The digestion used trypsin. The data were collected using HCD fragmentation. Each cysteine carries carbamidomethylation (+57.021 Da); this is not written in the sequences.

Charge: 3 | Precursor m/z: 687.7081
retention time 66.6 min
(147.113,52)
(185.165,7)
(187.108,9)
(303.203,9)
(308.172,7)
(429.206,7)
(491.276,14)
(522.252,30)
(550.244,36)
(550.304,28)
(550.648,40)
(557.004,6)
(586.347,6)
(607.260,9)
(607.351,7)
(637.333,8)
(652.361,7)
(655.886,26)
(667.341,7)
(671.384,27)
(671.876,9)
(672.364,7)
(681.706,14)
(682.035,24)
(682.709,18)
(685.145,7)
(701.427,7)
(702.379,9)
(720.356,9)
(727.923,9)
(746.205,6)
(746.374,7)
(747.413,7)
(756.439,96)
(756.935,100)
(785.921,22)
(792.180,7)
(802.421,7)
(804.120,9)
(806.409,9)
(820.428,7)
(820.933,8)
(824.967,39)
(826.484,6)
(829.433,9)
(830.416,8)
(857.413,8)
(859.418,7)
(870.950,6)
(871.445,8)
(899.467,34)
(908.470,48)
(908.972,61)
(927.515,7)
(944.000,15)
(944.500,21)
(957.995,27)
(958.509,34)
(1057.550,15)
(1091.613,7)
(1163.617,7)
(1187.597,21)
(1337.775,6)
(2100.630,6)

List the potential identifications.
- (pyro)-QMGLHGLHLFRSPLSTGVK - near certain

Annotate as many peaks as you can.
756.935 -> y14(2+) iso1 | 756.439 -> y14(2+) | 908.972 -> b17(2+) iso1 | 147.113 -> y1 | 908.470 -> b17(2+) | 824.967 -> y15(2+) | 550.244 -> b5 | 899.467 -> b17-18(2+) | 522.252 -> a5 | 957.995 -> b18(2+) | 671.384 -> y12(2+) | 682.035 -> precursor-17(3+) | 785.921 -> b14(2+) | 491.276 -> y5 | 681.706 -> precursor-18(3+) | 720.356 -> b7 | 829.433 -> b15(2+) | 303.203 -> y3 | 727.923 -> y13(2+) | 607.260 -> b6 | 637.333 -> b11(2+) | 857.413 -> b8 | 820.933 -> b15-17(2+) | 871.445 -> b16-17(2+) | 1091.613 -> y10 | 927.515 -> y9-17 | 429.206 -> b8(2+) | 701.427 -> y7 | 820.428 -> b15-18(2+) | 308.172 -> internal GLH | 870.950 -> b16-18(2+) | 586.347 -> y6-18

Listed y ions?
y1, y3, y5, y7, y10, y12, y13, y14 and y15.

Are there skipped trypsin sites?
Missed after R11; count 1.

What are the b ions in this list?
b5, b6, b7, b8, b11, b14, b15, b17 and b18.